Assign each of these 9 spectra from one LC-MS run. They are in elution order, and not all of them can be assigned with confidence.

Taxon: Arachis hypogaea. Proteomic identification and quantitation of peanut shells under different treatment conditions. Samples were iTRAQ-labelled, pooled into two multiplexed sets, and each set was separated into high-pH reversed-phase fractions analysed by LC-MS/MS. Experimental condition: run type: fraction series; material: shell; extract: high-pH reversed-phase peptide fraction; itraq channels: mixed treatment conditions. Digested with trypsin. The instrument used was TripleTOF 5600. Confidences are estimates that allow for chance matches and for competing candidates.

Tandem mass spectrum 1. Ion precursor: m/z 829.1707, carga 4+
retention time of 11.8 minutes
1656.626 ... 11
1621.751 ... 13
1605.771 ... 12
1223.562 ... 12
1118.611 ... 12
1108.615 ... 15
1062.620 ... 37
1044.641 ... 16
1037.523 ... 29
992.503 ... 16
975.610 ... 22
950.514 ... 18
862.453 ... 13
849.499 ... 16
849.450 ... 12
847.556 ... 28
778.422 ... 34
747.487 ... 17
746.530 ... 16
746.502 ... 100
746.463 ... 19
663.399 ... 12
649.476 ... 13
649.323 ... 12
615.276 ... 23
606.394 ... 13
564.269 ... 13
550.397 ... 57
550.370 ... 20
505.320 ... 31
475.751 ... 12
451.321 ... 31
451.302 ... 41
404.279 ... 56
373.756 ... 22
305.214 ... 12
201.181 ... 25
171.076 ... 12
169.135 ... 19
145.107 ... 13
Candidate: (itraq8)-VTTGN(deam)ATSANGSQQVDTENASGATPVVK(itraq8) (90%)
Peak annotations: y1 (451.321) | y2 (550.397) | y4 (746.502) | y4²⁺ (373.756) | y5 (847.556) | y7 (975.610) | b1 (404.279) | b2 (505.320) | b4 (663.399) | b5 (778.422) | b6 (849.450) | b7 (950.514) | b8 (1037.523) | y8-H2O (1044.641) | b14-NH3 (1605.771) | intact tag (305.214)

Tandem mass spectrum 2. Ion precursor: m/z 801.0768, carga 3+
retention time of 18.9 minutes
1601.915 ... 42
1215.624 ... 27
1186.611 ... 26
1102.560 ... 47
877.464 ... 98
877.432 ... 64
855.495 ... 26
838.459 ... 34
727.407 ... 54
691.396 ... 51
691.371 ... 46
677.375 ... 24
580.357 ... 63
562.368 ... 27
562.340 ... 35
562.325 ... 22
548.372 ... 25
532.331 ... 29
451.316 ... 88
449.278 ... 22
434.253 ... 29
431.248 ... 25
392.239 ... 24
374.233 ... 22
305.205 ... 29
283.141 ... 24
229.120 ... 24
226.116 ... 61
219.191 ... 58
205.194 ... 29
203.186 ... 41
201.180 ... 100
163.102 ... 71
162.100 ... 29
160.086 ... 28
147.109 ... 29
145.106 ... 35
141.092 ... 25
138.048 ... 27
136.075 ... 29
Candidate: (itraq8)-SGIEQ(deam)GPQIDSEQFEK(itraq8) (95%)
Peak annotations: y1 (451.316) | y2 (580.357) | y4 (855.495) | y7 (1186.611) | b1 (392.239) | b3 (562.340) | b4 (691.396) | b6 (877.464) | b8 (1102.560) | y4-NH3 (838.459) | b2-H2O (431.248) | internal-GPQ (283.141)

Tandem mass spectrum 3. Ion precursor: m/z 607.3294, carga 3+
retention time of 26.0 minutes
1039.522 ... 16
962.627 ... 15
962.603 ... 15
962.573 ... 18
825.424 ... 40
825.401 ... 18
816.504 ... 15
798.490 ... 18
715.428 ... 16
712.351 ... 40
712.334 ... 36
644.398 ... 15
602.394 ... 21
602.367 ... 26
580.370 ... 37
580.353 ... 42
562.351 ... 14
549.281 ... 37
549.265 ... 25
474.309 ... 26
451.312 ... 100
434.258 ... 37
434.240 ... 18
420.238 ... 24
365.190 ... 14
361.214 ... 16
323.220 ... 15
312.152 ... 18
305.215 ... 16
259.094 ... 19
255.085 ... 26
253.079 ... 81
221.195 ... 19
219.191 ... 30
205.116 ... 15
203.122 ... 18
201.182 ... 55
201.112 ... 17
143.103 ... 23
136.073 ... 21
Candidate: (itraq8)-EDYLVDSIEK(itraq8) selected as M+1 (99%)
Peak annotations: y1 (451.312) | y2 (580.353) | b1 (434.258) | b2 (549.281) | b3 (712.351) | b4 (825.424) | b6 (1039.522) | y2-H2O (562.351) | immonium Y (136.073)

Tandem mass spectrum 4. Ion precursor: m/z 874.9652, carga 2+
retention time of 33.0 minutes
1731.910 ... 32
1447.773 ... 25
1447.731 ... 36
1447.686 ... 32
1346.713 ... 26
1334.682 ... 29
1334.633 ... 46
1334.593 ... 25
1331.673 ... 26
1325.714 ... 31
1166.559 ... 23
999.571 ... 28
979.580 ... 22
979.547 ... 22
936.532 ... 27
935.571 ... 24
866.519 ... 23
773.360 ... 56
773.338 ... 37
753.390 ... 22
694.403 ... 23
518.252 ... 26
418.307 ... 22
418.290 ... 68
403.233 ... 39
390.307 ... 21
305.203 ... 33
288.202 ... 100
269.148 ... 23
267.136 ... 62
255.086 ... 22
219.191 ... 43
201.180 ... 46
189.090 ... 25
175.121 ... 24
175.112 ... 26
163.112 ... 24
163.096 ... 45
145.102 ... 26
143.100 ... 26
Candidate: no peptide assigned

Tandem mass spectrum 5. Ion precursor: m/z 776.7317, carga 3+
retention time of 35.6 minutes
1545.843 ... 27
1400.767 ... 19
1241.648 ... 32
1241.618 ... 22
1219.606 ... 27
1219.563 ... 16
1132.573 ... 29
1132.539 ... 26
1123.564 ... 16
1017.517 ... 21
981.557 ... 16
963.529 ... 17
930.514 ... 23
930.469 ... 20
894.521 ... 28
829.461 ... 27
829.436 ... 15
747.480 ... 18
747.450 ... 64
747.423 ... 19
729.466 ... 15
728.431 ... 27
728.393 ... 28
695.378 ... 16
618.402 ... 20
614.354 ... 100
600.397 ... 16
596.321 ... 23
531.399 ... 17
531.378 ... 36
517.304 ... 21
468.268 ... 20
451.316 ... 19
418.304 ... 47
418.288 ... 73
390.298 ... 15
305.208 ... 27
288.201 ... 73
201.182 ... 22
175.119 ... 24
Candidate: (itraq8)-LLSEFSQSN(deam)STTNPTQLR (90%) or (itraq8)-LLSEFSQSNSTTNPTQLR selected as M+1 (5%)
Peak annotations for the leading candidate: y1 (175.119) | y2 (288.201) | y4 (517.304) | y5 (614.354) | y6 (728.393) | y7 (829.461) | y8 (930.514) | y9 (1017.517) | y10 (1132.573) | y11 (1219.606) | b1 (418.304) | b2 (531.378) | b3 (618.402) | b4 (747.450) | b5 (894.521) | b6 (981.557) | b3-H2O (600.397) | b6-H2O (963.529) | a1 (390.298)

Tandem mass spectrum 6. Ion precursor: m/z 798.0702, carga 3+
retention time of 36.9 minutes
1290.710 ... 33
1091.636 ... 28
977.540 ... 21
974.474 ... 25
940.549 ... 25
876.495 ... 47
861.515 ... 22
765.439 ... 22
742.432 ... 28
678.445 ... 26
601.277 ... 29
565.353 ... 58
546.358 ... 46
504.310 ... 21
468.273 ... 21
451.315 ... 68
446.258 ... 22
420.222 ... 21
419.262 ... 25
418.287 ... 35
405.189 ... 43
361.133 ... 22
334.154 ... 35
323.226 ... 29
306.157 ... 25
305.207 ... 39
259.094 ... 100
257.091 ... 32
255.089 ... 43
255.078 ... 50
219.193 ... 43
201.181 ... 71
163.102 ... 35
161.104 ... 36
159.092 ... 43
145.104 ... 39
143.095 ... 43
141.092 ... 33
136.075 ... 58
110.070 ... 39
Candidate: FWAVDEDPPPFPTNTLNK(itraq8) (90%)
Peak annotations: y1 (451.315) | y2 (565.353) | y3 (678.445) | y7 (1091.636) | y11²⁺ (765.439) | b2 (334.154) | b3 (405.189) | y5-NH3 (876.495) | y6-NH3 (977.540) | b5-H2O (601.277) | a2 (306.157) | immonium W (159.092)

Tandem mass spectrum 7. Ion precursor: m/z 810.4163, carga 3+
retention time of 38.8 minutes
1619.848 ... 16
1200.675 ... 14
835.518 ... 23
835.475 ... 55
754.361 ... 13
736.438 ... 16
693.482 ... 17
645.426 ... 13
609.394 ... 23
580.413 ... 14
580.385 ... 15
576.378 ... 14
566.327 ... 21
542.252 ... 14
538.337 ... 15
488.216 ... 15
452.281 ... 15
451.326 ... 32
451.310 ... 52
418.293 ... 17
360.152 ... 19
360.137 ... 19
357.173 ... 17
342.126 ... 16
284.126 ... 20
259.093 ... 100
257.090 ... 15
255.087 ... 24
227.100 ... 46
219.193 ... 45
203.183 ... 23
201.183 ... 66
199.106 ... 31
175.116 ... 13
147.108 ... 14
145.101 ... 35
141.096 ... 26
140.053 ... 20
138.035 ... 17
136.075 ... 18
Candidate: (itraq8)-TLC(cam)SPFDQPELPEGTK(itraq8) selected as M+2 (30%) or (itraq8)-TLC(cam)SPFDQ(deam)PELPEGTK(itraq8) selected as M+1 (5%)
Peak annotations for the leading candidate: y1 (451.326) | y3 (609.394) | y5 (835.475)

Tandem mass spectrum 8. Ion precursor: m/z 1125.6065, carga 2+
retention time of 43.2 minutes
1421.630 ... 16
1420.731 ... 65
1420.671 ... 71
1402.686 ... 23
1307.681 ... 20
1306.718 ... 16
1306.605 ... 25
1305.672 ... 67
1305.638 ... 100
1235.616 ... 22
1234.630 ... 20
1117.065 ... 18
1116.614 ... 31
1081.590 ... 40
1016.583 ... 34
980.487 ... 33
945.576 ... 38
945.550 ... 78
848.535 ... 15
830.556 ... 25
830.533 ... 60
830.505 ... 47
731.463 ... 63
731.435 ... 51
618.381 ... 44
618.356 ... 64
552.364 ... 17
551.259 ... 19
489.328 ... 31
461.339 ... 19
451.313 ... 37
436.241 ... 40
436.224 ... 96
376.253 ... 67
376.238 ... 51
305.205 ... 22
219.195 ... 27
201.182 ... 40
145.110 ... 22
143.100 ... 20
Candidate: (itraq8)-ALELVN(deam)AGATNLINDGGFR (99%)
Peak annotations: y4 (436.224) | y5 (551.259) | y12 (1234.630) | y13 (1305.638) | y14 (1420.671) | b1 (376.253) | b2 (489.328) | b3 (618.381) | b4 (731.463) | b5 (830.533) | b6 (945.550) | b7 (1016.583) | y14-H2O (1402.686) | a2 (461.339) | precursor-H2O²⁺ (1116.614)

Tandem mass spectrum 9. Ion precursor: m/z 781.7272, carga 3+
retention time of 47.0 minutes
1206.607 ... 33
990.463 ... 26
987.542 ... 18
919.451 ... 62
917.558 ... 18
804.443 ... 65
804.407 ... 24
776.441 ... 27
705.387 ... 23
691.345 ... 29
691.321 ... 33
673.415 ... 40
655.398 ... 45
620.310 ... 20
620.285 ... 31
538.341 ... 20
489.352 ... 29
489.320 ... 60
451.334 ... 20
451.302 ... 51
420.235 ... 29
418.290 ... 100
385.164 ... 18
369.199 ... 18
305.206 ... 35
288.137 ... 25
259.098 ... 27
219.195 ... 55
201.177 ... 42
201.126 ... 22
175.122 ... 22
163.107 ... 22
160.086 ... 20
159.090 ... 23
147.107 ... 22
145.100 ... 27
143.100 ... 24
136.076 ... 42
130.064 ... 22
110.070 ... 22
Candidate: (itraq8)-IAPSMLSSDFAN(deam)LASETQR (45%)
Peak annotations: y1 (175.122) | y5 (620.310) | y6 (691.345) | y7 (804.407) | y8 (919.451) | b1 (418.290) | b4 (673.415) | b5 (804.443) | b6 (917.558) | b4-H2O (655.398)